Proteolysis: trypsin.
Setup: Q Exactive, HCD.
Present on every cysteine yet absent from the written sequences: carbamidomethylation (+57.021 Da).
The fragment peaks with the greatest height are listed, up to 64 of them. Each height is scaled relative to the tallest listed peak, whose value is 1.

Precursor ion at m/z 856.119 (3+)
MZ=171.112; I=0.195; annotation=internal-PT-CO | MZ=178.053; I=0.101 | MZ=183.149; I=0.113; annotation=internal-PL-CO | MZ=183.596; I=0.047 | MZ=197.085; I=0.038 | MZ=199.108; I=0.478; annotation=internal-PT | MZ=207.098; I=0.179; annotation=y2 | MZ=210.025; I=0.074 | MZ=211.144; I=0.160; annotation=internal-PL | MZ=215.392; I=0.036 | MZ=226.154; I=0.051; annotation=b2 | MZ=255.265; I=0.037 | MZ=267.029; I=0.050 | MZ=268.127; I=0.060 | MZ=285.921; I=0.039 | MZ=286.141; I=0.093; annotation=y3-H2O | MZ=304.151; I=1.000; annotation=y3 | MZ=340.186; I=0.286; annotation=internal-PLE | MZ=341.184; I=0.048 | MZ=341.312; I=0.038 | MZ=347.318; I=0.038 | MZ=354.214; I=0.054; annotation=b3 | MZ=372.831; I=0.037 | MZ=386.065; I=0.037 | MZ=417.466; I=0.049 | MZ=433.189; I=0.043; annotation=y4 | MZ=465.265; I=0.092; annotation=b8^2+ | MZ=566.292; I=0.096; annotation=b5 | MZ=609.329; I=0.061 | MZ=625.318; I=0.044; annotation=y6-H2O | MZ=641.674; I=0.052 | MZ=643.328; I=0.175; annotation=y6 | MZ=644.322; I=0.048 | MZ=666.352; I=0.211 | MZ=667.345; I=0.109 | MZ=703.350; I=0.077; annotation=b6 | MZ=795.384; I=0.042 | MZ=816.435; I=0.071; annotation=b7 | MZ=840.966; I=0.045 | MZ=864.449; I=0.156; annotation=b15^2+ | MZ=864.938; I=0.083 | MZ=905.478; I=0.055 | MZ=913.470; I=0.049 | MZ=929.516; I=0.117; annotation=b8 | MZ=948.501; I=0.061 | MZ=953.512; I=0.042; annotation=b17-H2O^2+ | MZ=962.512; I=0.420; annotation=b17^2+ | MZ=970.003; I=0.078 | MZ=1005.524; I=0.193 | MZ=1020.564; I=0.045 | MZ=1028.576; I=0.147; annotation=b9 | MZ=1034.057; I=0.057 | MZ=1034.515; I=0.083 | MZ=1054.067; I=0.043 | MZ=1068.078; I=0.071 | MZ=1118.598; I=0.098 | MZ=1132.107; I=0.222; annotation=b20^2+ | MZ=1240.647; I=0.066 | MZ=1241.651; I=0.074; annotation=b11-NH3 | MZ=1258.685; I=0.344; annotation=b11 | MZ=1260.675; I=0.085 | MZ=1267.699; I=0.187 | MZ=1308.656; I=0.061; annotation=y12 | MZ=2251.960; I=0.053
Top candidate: KPQPDHILVTEPKDEPVPLEPTS 99%
Modified residues: none
Share of listed intensity explained: 65%
Backbone bonds with an ion: 13 of 22
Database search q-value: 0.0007
Neutral mass: 2565.335 Da